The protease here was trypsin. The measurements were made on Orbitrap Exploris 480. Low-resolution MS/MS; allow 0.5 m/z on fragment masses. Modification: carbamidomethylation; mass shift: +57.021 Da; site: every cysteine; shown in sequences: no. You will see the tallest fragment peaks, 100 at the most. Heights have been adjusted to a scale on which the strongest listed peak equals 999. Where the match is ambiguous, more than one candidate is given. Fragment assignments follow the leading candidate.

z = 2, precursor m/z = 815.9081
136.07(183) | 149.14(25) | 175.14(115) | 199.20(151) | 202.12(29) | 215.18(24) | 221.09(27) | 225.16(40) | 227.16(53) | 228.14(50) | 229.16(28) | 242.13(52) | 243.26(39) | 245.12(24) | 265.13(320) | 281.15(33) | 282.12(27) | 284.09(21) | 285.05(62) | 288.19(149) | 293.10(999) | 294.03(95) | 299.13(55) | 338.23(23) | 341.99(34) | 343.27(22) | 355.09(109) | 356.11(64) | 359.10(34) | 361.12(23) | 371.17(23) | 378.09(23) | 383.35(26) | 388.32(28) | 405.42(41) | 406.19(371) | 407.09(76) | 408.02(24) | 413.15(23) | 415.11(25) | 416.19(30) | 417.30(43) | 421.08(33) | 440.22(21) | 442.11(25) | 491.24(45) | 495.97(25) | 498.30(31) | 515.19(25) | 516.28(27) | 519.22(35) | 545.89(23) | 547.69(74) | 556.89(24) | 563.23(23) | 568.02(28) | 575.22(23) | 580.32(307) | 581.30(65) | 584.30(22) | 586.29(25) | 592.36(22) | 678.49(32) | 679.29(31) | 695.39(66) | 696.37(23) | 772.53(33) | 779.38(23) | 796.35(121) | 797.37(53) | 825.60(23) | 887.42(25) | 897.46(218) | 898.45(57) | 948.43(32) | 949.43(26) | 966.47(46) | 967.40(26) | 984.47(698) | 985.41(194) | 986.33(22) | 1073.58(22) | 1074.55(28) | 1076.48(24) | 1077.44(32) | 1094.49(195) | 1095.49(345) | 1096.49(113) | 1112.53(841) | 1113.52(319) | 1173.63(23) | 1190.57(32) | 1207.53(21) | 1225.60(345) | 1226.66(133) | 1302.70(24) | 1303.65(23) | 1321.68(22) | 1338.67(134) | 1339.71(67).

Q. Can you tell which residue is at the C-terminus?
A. Arginine, R.

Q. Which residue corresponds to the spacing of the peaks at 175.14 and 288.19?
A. The step is 113.05; leucine or isoleucine (L/I) has residue mass 113.08 and matches it.

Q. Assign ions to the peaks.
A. 175.14: y1; 265.13: a2; 288.19: y2; 293.10: b2; 406.19: b3; 407.09: b3 isotope; 417.30: y3; 491.24: a4; 519.22: b4; 563.23: y4-NH3; 580.32: y4; 581.30: y4 isotope; 695.39: y5; 696.37: y5 isotope; 779.38: y6-NH3; 796.35: y6; 797.37: y6 isotope; 897.46: y7; 898.45: y7 isotope; 966.47: y8-H2O; 984.47: y8; 985.41: y8 isotope; 1094.49: y9-H2O; 1095.49: y9-NH3; 1096.49: y9-NH3 isotope; 1112.53: y9; 1113.52: y9 isotope; 1207.53: y10-H2O; 1225.60: y10; 1226.66: y10 isotope; 1321.68: y11-NH3; 1338.67: y11; 1339.71: y11 isotope

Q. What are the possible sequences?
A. YELIQSTTDYEIR
Chance of being right: 0.90
Lower-ranked matches: none

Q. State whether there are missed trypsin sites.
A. None present.